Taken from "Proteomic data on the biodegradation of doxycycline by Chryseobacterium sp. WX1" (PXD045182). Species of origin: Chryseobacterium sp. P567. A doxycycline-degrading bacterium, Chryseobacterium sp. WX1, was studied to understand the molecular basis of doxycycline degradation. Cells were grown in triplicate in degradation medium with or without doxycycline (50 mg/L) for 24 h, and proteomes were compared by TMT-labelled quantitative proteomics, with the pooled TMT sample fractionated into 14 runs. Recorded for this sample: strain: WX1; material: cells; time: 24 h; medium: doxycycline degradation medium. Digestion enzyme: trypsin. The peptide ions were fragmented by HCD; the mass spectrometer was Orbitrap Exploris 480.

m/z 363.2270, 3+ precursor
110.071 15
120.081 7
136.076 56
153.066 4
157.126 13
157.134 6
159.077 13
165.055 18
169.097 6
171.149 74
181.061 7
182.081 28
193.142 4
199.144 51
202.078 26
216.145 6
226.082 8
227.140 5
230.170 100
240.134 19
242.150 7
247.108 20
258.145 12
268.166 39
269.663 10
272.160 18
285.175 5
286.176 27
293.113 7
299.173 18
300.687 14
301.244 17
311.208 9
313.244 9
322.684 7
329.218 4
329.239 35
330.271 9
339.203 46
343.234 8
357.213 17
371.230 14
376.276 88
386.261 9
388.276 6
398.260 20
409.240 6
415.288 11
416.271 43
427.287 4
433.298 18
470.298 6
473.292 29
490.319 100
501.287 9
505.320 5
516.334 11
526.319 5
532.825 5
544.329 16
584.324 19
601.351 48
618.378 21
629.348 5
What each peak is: 376.28 y1 +K[+229.1629], 490.32 y2 +N, 618.38 y3 +Q, 199.14 b2 +VV, 286.18 b3 +S, 357.21 b4 +A, 470.30 b5 +L, 473.29 y2-17, 601.35 y3-17, 268.17 b3-18, 339.20 b4-18, 171.15 a2, 329.22 a4, 159.08 int(SA), 240.13 int(VSA-18), 242.15 int(LQ), 258.15 int(VSA), 272.16 int(SAL), 371.23 int(VSAL), 230.17 intact tag
Peptide: VVSALQNK[+229.1629] (0.99)
Mods: a TMT 6/10/11-plex tag on K8
Chemical formula: C45[13C]4H87N12[15N]O14
Calculated mass: 1086.6600 Da
Precursor mass error: -0.8 ppm
Matched intensity: 56%
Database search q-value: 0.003
Neutral mass: 1086.659 Da